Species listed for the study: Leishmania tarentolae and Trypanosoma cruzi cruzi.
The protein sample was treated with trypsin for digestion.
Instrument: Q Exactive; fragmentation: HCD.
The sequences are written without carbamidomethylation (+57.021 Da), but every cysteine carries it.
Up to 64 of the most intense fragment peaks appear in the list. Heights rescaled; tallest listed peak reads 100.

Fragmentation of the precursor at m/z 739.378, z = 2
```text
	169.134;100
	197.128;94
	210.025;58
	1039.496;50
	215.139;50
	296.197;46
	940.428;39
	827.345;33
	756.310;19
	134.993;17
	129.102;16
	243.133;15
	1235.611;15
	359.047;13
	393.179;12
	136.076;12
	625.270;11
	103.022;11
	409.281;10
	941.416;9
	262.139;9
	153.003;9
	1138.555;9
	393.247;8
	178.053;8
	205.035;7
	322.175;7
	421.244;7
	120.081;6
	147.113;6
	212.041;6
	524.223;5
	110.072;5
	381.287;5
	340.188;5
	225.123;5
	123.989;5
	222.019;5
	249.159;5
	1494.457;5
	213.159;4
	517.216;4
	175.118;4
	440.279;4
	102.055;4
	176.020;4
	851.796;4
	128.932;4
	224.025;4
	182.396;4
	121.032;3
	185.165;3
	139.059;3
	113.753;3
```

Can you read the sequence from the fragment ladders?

The precursor ion (m/z 739.378, charge 2+) has a neutral mass of 1476.741 Da.

Start at 19.018 (water plus a proton) and follow the y series from the C-terminus:
y1 147.113: +128.095 = K
y2 262.139: +115.026 = D
y3 393.179: +131.040 = M
y4 524.223: +131.044 = M
y5 625.270: +101.047 = T
y6 756.310: +131.040 = M
y7 827.345: +71.035 = A
y8 940.428: +113.083 = L/I
y9 1039.496: +99.068 = V
y10 1138.555: +99.059 = V
y11 1235.611: +97.056 = P
Subtracting the last y ion from MH+: 242.14 = a gap that could be E + L/I, or K + N

b ladder from the N-terminus, baseline proton = 1.007:
b2 243.133: +242.126 = a gap that could be E + L/I, or K + N
b3 340.188: +97.055 = P

Combined: [242.126]PVVLAMTMMDK. These steps give only the mass of each gap. Each L may be isoleucine.

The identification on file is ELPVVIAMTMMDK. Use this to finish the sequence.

- EL: calculated 242.127, observed 242.126
The peptide's calculated mass is 1476.739 Da.

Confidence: 99%
Fragment matches:
1039.496 y9
215.139 a2
296.197 internal PVV
940.428 y8
827.345 y7
756.310 y6
129.102 y1-H2O
243.133 b2
1235.611 y11
393.179 y3
625.270 y5
409.281 internal LPVV
262.139 y2
1138.555 y10
322.175 b3-H2O
421.244 b4-H2O
147.113 y1
524.223 y4
340.188 b3
225.123 b2-H2O
102.055 a1